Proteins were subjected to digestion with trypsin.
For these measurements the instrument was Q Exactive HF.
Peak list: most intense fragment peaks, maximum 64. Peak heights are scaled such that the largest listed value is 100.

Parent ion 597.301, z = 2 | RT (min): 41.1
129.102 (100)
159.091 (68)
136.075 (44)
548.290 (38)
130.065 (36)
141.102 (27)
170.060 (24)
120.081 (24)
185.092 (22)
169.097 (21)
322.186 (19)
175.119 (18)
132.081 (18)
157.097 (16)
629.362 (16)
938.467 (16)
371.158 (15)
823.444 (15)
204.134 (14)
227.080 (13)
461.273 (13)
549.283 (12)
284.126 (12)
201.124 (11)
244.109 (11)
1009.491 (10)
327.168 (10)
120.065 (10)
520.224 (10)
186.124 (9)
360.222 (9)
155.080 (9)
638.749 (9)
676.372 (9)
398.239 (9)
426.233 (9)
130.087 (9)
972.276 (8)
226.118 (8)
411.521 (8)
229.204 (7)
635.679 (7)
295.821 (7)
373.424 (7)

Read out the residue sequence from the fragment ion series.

With a charge of 2+, the precursor at m/z 597.301 amounts to 1192.587 Da as a neutral molecule.

Series: y; read from: C-terminus; start: water plus a proton (19.018):
y1 175.119: +156.101 = R
y2 322.186: +147.067 = F
y4 548.290: +226.104 = a gap that fits E + P (order open)
y5 676.372: +128.082 = K
y6 823.444: +147.072 = F
y7 938.467: +115.023 = D
y8 1009.491: +71.024 = A
Intact peptide (MH+) less the final y ion: 184.10 = a gap that fits A + L/I, or P + S (order open)

b-ion ladder, read starting at the N-terminus, from a single proton (1.007):
b2 185.092: +184.085 = a gap that fits P + S (order open)
b ion 371.158: +186.066 = a gap that fits W, or A + D, or E + G (order open)

These steps get as far as {184.085}ADFK{226.104}FR, leaving the gaps open.

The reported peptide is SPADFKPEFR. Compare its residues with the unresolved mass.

184.085 = SP (calculated 184.085)
226.104 = PE (calculated 226.095)
Peptide mass: 1192.588 Da (calculated).

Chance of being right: 99%
Fragment ions:
y4 548.290
imm F 120.081
b2 185.092
y2 322.186
y1 175.119
a2 157.097
y7 938.467
b4 371.158
y6 823.444
y8 1009.491
y5 676.372